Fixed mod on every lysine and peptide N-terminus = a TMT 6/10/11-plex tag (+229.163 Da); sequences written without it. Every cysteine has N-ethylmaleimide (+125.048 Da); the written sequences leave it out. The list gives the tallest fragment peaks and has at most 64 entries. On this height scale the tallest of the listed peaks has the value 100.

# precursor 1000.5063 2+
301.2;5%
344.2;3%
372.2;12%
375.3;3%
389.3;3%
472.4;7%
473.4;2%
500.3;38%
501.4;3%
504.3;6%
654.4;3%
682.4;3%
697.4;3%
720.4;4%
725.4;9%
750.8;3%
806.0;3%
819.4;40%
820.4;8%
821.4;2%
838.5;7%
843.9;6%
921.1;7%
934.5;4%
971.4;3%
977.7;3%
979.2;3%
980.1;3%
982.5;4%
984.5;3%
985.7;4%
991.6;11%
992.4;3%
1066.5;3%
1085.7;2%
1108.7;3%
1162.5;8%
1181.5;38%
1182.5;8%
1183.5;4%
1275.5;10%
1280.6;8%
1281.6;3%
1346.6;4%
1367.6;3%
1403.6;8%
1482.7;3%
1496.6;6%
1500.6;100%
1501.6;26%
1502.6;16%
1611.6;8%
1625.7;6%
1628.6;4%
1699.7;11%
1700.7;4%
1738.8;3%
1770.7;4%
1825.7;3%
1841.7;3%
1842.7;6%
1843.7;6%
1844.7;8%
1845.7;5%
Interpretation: AAQPGALCDVSEELSR
ID confidence: very strong, 99%
Other candidates: nothing close
Elemental formula: C81[13C]4H139N22[15N]O30S; Calculated monoisotopic mass: 1998.9883 Da; Mass error: +4.8 ppm; Share of listed intensity explained: 79%; Cleavages seen: 15 of 15; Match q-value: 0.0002; Measured neutral mass: 1998.998 Da; Order not shown by the fragments: none
Explained peaks:
y13	1500.6
y7	819.4
b9	1181.5
b3	500.3
y13 isotope	1501.6
b2	372.2
precursor-H2O^2	991.6
y15	1699.7
y10	1275.5
b6	725.4
y12	1403.6
y14-NH3	1611.6
b10	1280.6
y9	1162.5
b9 isotope	1182.5
b7	838.5
a3	472.4
b12	1496.6
b13	1625.7
y4	504.3
b1	301.2
y8	934.5
y11	1346.6
y14	1628.6
y15 isotope	1700.7
y6	720.4
b8	1066.5
y3	375.3
b15	1825.7
b10 isotope	1281.6
b5	654.4
b11	1367.6
b14	1738.8
y13^2	750.8
a2	344.2
b3 isotope	501.4
a6	697.4
y13-H2O	1482.7

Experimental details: Sample from Mus musculus. The proteins had been digested by trypsin. Instrument: LTQ Orbitrap Velos (fragmentation by CID). Fragment masses are of low resolution, good to about 0.5 m/z.